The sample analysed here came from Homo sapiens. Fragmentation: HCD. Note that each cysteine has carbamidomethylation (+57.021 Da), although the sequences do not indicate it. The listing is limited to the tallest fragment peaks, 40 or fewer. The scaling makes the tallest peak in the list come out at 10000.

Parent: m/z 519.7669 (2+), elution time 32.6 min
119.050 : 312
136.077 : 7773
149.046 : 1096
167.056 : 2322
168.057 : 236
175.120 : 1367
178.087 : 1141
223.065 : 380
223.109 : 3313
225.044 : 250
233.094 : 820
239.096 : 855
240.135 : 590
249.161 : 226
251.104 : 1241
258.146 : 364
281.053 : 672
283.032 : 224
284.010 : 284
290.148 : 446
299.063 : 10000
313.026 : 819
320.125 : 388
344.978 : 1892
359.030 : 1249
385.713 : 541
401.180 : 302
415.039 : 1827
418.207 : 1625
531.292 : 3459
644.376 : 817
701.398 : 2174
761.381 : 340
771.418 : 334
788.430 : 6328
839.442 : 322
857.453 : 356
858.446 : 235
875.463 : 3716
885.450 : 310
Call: YSSGLLQDR
Posterior probability: 99%
Other possibilities: none found
Modifications: none
Elemental formula: C44H71N13O16
Calculated mass: 1037.5142 Da
Explained intensity: 58%
Bond coverage: 8 of 8
Protein: Acyl-coenzyme A thioesterase MBLAC2 (MBLAC2, Q68D91)
Organism: Homo sapiens
Precursor neutral mass: 1037.519 Da
Stretches of unproven order: none
Fragment annotation: 175.120 = y1 | 290.148 = y2 | 418.207 = y3 | 531.292 = y4 | 644.376 = y5 | 701.398 = y6 | 788.430 = y7 | 875.463 = y8 | 251.104 = b2 | 401.180 = y3-NH3 | 385.713 = y7-H2O++ | 857.453 = y8-H2O | 233.094 = b2-H2O | 320.125 = b3-H2O | 223.109 = a2 | 240.135 = internal SGL-H2O | 258.146 = internal SGL | 136.077 = imm(Y)